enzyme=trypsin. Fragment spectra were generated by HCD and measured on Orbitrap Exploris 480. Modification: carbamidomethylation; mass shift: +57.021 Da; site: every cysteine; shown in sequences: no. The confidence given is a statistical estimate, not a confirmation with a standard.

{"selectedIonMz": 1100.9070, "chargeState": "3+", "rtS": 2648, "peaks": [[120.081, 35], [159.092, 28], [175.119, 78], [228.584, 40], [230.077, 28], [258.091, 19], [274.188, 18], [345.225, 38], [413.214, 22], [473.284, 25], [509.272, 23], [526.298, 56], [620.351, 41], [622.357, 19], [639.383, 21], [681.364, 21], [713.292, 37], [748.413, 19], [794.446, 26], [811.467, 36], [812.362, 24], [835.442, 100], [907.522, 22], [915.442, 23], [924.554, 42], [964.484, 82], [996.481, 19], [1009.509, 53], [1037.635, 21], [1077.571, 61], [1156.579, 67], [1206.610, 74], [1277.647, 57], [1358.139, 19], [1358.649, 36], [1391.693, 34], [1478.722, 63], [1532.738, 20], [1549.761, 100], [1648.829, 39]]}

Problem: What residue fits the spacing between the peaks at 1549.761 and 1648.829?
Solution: Spacing 99.068 -> valine (V), residue mass 99.068.

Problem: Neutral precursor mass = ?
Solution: With 1.00728 as the proton mass, (m/z − 1.00728) × 3 = 3299.699 Da.

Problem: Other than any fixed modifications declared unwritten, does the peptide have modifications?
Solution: The answer is no.

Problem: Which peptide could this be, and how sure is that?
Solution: {"LINNAITALLSQEGDVVASNAELESQFQAVR": "99%"}

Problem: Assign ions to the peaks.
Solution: y1 (175.119); y2 (274.188); y3 (345.225); y4 (473.284); y5 (620.351); y6 (748.413); y7 (835.442); y8 (964.484); y9 (1077.571); y10 (1206.610); y11 (1277.647); y12 (1391.693); y13 (1478.722); y14 (1549.761); y15 (1648.829); b5 (526.298); b6 (639.383); b8 (811.467); b9 (924.554); b10 (1037.635); y14-NH3 (1532.738); b5-NH3 (509.272); b6-NH3 (622.357); b8-NH3 (794.446); b9-NH3 (907.522); internal-INNA (413.214); Imm-F (120.081)